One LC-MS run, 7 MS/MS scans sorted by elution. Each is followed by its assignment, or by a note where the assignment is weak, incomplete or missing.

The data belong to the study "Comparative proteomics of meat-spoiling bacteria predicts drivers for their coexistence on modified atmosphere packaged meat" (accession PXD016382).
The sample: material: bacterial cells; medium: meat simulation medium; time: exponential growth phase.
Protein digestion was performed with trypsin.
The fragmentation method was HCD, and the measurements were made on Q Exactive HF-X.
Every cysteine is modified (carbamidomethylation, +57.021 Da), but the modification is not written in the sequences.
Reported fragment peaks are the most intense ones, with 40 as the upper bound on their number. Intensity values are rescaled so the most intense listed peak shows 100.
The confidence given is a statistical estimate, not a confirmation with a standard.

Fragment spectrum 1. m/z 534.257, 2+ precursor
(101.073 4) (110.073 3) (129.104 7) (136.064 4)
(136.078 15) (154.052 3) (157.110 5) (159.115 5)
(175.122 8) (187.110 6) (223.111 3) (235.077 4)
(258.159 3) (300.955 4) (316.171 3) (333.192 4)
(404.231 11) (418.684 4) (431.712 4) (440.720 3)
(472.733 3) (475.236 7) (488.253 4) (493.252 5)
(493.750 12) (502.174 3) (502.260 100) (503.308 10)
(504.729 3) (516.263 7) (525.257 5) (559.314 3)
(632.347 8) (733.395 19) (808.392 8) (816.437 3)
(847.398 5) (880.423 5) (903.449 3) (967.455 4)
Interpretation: RPFDETM(ox)R
Estimated confidence: 0.90
Formula: C44H70N14O15S | Bond coverage: 2 of 7
Ions assigned:
175.122 y1
516.263 b4
847.398 y7-CH4SO

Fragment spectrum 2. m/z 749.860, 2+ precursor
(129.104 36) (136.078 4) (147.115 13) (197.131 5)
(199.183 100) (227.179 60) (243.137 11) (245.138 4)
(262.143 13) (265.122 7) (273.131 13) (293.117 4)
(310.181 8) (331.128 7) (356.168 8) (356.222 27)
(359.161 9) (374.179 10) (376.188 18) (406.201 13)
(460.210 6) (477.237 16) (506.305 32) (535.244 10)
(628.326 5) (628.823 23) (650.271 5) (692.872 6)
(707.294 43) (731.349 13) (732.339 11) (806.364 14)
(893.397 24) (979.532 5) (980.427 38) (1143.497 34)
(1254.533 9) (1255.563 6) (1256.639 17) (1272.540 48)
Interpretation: IIEYSSVGDESGDK
Estimated confidence: 0.99
Formula: C63H99N15O27 | Bond coverage: 11 of 13 | Species: Brochothrix thermosphacta
Ions assigned:
199.183 a2
227.179 b2
1272.540 y12
707.294 y7
980.427 y10
129.104 y1-H2O
1143.497 y11
356.222 b3
893.397 y9
806.364 y8
262.143 y2
147.115 y1
406.201 y4
243.137 internal IE
535.244 y5
359.161 internal SVGD
1254.533 y12-H2O
265.122 internal EY-CO
650.271 y6
136.078 immonium Y
293.117 internal EY

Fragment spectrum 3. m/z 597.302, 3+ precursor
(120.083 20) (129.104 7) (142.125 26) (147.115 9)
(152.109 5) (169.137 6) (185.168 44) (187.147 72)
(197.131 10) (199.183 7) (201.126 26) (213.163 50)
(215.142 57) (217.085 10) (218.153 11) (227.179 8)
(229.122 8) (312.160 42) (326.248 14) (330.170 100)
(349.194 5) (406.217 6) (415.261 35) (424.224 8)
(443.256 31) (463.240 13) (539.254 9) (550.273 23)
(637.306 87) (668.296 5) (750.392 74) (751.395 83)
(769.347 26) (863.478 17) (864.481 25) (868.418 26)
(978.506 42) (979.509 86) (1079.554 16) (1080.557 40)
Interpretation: FGLVTTEHEDLTDGQK
Estimated confidence: 0.60
Ions assigned:
120.083 immonium F
147.115 y1
129.104 y1-H2O

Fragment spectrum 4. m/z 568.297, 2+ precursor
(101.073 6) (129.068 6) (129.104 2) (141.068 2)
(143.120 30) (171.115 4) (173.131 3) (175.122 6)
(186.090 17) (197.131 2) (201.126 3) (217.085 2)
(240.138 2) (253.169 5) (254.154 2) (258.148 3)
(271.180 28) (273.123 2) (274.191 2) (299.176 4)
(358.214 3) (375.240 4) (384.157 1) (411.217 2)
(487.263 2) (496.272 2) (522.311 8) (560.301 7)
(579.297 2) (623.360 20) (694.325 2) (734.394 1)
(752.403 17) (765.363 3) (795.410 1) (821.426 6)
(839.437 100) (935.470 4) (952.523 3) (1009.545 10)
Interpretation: VTGLADFEQR
Estimated confidence: 0.90
Formula: C49H78N14O17 | Bond coverage: 6 of 9 | Species: Brochothrix thermosphacta
Ions assigned:
175.122 y1
101.073 immonium Q
935.470 y8
201.126 b2
765.363 y6
173.131 a2
258.148 b3
240.138 b3-H2O
694.325 y5
579.297 y4

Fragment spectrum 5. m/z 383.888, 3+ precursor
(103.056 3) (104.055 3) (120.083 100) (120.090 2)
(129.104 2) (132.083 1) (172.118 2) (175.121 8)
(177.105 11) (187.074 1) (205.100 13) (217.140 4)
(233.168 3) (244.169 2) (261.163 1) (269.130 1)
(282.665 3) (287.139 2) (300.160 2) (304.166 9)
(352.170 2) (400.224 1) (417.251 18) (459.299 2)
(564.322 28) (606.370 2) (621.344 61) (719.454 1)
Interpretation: MLGELFSKPK
Estimated confidence: 0.90
Formula: C53H88N12O14S | Bond coverage: 4 of 9 | Species: Brochothrix thermosphacta
Ions assigned:
120.083 immonium F
217.140 a2
104.055 immonium M
244.169 y2
606.370 y5
459.299 y4
719.454 y6

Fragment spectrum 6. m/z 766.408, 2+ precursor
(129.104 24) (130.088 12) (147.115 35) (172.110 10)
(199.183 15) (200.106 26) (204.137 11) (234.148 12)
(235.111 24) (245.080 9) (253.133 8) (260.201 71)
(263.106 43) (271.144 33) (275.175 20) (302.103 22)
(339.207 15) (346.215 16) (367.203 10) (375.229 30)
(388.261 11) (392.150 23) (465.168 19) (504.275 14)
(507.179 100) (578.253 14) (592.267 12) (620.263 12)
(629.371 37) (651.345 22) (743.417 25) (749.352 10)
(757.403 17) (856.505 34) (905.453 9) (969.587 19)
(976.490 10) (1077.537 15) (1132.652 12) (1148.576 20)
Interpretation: QAAIATACDEIIAGK
Estimated confidence: 0.99
Formula: C64H110N18O23S | Bond coverage: 10 of 14 | Species: Brochothrix thermosphacta
Ions assigned:
147.115 y1
271.144 b3
200.106 b2
129.104 y1-H2O
1148.576 y11
275.175 y3
757.403 prec-H2O(2+)
1077.537 y10
130.088 y1-NH3
388.261 y4
204.137 y2
367.203 b4-NH3
172.110 a2
976.490 y9
905.453 y8
253.133 b3-H2O

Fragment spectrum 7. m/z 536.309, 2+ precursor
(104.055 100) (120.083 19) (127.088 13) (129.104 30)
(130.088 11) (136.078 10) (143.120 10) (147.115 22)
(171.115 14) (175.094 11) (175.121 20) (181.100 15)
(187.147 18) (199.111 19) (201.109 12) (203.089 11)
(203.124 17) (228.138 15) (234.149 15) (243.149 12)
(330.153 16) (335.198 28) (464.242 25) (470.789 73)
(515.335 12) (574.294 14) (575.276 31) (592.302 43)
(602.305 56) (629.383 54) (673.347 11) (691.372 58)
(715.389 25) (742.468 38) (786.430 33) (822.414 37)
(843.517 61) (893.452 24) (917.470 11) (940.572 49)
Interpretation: MPTINQLVR
Estimated confidence: 0.99
Formula: C46H82N14O13S | Bond coverage: 6 of 8
Ions assigned:
104.055 immonium M
470.789 y8(2+)
843.517 y7
629.383 y5
940.572 y8
742.468 y6
175.121 y1
330.153 b3
201.109 a2
515.335 y4
Looks chimeric with: NKLDMLAMVQETSK, 3+, precursor 536.62. Ions: y1 147.115, y2 234.149, b2 243.149, y3 335.198, y4 464.242, y5 592.302, b5 602.305, y6 691.372, b6 715.389, b7 786.430, y7 822.414, y8 893.452, b8 917.470